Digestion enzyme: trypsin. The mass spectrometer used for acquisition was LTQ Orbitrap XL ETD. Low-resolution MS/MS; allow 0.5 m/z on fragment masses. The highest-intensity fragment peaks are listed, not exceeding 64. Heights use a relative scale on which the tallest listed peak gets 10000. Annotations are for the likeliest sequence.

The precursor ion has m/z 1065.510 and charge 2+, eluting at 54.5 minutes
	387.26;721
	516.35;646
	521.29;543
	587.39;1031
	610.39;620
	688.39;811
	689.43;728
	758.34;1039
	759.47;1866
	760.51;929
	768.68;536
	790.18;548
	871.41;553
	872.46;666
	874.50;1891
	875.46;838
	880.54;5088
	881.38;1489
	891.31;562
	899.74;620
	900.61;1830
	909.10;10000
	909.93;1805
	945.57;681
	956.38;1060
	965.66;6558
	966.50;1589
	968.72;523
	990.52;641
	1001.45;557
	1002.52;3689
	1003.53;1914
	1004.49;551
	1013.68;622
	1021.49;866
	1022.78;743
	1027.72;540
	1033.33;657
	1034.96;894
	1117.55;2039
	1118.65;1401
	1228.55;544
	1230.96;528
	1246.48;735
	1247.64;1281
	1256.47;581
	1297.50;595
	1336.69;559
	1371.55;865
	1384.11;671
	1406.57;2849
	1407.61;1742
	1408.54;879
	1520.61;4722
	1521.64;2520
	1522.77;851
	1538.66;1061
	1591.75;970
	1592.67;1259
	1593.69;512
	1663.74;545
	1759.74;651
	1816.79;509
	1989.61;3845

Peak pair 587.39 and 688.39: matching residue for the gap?
A difference of 101.00 is observed; it matches threonine (T), residue mass 101.05.

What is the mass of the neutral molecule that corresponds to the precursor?
Using (m/z − 1.00728) × 2, the mass is 2129.005 Da.

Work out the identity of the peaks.
387.26 -> y3 +VLR; 516.35 -> y4 +E; 587.39 -> y5 +A; 688.39 -> y6 +T; 759.47 -> y7 +A; 874.50 -> y8 +D; 945.57 -> y9 +A; 1002.52 -> y10 +G; 1117.55 -> y11 +D; 1246.48 -> y12 +E; 1406.57 -> y13 +C(+57.02); 1520.61 -> y14 +N; 1591.75 -> y15 +A; 1759.74 -> y17 +PA; 880.54 -> y17(2+); 1816.79 -> y18 +G; 909.10 -> y18(2+); 965.66 -> y19(2+) +L; 610.39 -> b7; 1256.47 -> b13; 1371.55 -> b14 +D; 871.41 -> y17-18(2+); 956.38 -> y19-18(2+); 521.29 -> b6-18; 760.51 -> y7 M+1; 875.46 -> y8 M+1; 1003.53 -> y10 M+1; 1118.65 -> y11 M+1; 1407.61 -> y13 M+1; 1521.64 -> y14 M+1

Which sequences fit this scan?
SLLGPAANC(+57.02)EDGADATAEVLR (very high, 99%)

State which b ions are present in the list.
b7, b13 and b14.

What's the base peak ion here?
m/z 909.10 represents y18(2+), namely the last 18 residues (GPAANCEDGADATAEVLR), charge 2+.

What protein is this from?
Flagellar attachment zone protein 1 conserved domain-containing protein (C4B63_49g71, A0A2V2V4Z1), residues 3701 to 3721.